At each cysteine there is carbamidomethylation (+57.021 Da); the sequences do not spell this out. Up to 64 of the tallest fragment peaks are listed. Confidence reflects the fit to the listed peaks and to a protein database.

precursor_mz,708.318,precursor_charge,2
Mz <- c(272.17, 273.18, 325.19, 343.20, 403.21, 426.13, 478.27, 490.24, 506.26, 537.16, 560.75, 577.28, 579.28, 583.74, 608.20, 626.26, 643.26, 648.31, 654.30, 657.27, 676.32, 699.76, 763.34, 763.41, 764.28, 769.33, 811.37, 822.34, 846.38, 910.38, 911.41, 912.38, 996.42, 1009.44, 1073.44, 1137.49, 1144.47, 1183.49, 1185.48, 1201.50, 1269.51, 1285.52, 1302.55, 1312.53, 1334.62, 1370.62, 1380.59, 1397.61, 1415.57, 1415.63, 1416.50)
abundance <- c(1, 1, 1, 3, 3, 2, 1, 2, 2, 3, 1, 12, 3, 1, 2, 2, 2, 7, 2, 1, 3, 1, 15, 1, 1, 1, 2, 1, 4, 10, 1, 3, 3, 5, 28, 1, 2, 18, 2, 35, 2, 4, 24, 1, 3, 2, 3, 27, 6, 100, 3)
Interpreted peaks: 272.17 y2 +PR; 403.21 y3 +M; 490.24 y4 +S; 577.28 y5 +S; 648.31 y6 +A; 763.34 y7 +D; 910.38 y8 +M(+15.99); 1073.44 y9 +Y; 1201.50 y10 +Q; 1302.55 y11 +T; 343.20 b3 +LTQ; 506.26 b4 +Y; 1144.47 b10; 846.38 y8-CH4SO; 1009.44 y9-CH4SO; 1183.49 y10-H2O; 1285.52 y11-NH3; 643.26 y11-NH3(2+); 325.19 b3-H2O; 822.34 b7-NH3; 478.27 a4; 676.32 precursor-CH4SO(2+); 1415.63 precursor; 426.13 internal YM(+15.99)D
Hits: {"LTQYM(+15.99)DASSMPR": "very high, 99%"}
Modifications: oxidation on M5 | Molecular formula: C58H94N16O21S2 | Calculated monoisotopic mass: 1414.6221 Da | Bond coverage: 10 of 11 | Neutral mass: 1414.621 Da | Stretches of unproven order: P11-R12

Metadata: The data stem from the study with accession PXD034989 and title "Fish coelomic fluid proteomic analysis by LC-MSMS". The sample: organism: Oncorhynchus mykiss. The digesting enzyme was trypsin. MS/MS acquired on timsTOF Pro.